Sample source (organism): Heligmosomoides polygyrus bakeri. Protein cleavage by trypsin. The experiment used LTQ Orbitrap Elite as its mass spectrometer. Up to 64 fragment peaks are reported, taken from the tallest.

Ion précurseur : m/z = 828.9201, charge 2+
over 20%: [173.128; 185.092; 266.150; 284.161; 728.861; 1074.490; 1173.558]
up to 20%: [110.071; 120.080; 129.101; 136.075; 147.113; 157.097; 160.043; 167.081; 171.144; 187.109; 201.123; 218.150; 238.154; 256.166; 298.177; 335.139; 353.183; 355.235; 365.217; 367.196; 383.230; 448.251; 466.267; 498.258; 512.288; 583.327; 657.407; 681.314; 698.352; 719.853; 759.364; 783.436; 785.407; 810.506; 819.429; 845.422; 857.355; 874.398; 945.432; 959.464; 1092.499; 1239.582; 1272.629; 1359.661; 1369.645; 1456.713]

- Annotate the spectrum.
  m/z 728.861: y13(2+)
m/z 1173.558: y10
m/z 266.150: int PSV-H2O
m/z 173.128: a2
m/z 284.161: int PSV
m/z 185.092: int PS
m/z 1359.661: y12
m/z 1272.629: y11
m/z 1456.713: y13
m/z 383.230: int PSVV
m/z 365.217: y3
m/z 498.258: int PSVVD
m/z 201.123: b2
m/z 167.081: int PS-H2O
m/z 218.150: y2
m/z 583.327: y5
m/z 698.352: y6
m/z 845.422: y7
m/z 157.097: int PS-CO
m/z 512.288: y4
m/z 466.267: b5-H2O
m/z 147.113: y1
m/z 719.853: y13-H2O(2+)
m/z 120.080: Imm-F
m/z 367.196: b4-H2O
m/z 129.101: y1-H2O
m/z 785.407: y14(2+)
m/z 298.177: b3
m/z 187.109: int SV

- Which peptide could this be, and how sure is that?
  SLPSVVDNFDAFFAK
Confidence: very high
Close rivals: none

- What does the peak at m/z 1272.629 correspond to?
  m/z 1272.629 is y11: the last 11 residues (VVDNFDAFFAK), charge 1+.

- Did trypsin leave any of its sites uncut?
  No site was missed.

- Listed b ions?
  b2 and b3.

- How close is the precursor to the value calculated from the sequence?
  Error in ppm: +3.7 (calculated m/z 828.9170).